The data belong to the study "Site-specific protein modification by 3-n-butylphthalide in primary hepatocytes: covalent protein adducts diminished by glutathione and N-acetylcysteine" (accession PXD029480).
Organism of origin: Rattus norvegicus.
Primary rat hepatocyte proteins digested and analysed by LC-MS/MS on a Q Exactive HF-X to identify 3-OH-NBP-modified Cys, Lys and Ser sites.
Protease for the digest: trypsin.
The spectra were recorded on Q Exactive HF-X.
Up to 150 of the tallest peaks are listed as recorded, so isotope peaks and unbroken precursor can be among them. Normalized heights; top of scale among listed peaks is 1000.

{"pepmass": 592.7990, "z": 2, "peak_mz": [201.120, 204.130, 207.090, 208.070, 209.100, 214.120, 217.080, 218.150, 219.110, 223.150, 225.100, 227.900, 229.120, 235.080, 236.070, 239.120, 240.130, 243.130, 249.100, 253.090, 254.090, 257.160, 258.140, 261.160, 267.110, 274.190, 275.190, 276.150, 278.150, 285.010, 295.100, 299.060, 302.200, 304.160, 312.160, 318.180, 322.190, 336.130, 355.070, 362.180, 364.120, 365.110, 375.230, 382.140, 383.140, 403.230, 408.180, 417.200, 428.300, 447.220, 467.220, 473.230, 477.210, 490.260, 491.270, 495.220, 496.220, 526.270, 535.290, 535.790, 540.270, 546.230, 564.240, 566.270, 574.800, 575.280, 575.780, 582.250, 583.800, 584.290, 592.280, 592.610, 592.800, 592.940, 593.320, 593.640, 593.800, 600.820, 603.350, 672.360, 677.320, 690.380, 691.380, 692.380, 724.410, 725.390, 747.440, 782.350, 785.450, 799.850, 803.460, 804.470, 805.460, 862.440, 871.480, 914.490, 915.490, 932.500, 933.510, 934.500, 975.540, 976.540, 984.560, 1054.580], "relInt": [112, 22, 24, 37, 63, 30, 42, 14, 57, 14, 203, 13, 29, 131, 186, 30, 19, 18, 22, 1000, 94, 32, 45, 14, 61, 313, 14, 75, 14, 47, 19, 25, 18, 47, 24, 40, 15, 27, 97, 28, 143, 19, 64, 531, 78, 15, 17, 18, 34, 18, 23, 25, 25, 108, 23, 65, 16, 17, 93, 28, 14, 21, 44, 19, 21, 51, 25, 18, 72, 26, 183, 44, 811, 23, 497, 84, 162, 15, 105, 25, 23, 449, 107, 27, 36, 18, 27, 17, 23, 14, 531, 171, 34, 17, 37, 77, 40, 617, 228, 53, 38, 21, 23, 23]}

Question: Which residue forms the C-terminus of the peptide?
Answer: Arginine [R].

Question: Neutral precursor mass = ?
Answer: 1183.583 Da, where the mass equals 2 times (m/z − 1.00728).

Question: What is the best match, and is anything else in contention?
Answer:
* DHELSLSEVR	99%

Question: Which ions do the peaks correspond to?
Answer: 274.190 (y2), 403.230 (y3), 490.260 (y4), 603.350 (y5), 690.380 (y6), 803.460 (y7), 932.500 (y8), 535.290 (y9++), 253.090 (b2), 382.140 (b3), 495.220 (b4), 582.250 (b5), 257.160 (y2-NH3), 473.230 (y4-NH3), 672.360 (y6-H2O), 785.450 (y7-H2O), 914.490 (y8-H2O), 526.270 (y9-H2O++), 235.080 (b2-H2O), 364.120 (b3-H2O), 477.210 (b4-H2O), 564.240 (b5-H2O), 677.320 (b6-H2O), 225.100 (a2), 583.800 (precursor-H2O++), 584.290 (precursor-NH3++), 592.800 (precursor++), 217.080 (int SE), 229.120 (int EV), 249.100 (int HE-H2O), 267.110 (int HE), 417.200 (int SLSE), 383.140 (b3 13C), 496.220 (b4 13C), 535.790 (y9++ 13C), 691.380 (y6 13C), 692.380 (y6 13C2), 804.470 (y7 13C), 915.490 (y8-H2O 13C), 933.510 (y8 13C)

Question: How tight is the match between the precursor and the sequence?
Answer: Using the theoretical m/z of 592.7989, one obtains an error of +0.1 ppm.

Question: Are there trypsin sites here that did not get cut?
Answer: Missed sites: 0.

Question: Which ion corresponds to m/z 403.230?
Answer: The signal at m/z 403.230 is annotated y3: the last 3 residues (EVR), charge 1+.